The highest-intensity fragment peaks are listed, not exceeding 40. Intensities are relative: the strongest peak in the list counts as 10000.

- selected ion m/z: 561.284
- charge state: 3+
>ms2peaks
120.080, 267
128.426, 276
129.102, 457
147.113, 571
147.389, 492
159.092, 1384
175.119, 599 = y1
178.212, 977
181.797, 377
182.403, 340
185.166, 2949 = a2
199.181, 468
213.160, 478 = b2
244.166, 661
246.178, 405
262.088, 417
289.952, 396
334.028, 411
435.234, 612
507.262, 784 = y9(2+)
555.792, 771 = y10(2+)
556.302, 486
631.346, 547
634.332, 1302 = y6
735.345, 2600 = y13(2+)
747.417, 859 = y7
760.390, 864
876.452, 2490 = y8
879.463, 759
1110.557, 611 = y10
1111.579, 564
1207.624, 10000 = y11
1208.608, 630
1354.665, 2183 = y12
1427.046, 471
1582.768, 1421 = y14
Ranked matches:
#1 VLDM[Oxidation]PPHELGAPAYR [firm, 98%]
Calculated monoisotopic mass: 1680.8294 Da | Explained intensity: 68% | Bond coverage: 10 of 14 | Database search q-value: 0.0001 | Measured neutral mass: 1680.830 Da | Order not shown by the fragments: G10-Y14

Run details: Species in the dataset: Spodoptera frugiperda and Trichoplusia ni. Experimental condition: strain: High Five; material: cells; extract: tryptic peptides, high pH reversed-phase prefractionated; method: MaxQuant Andromeda peak list, HCD FTMS. Proteolytic enzyme: trypsin. Multiply charged fragments may be listed at their singly charged m/z, since the data were charge-deconvoluted.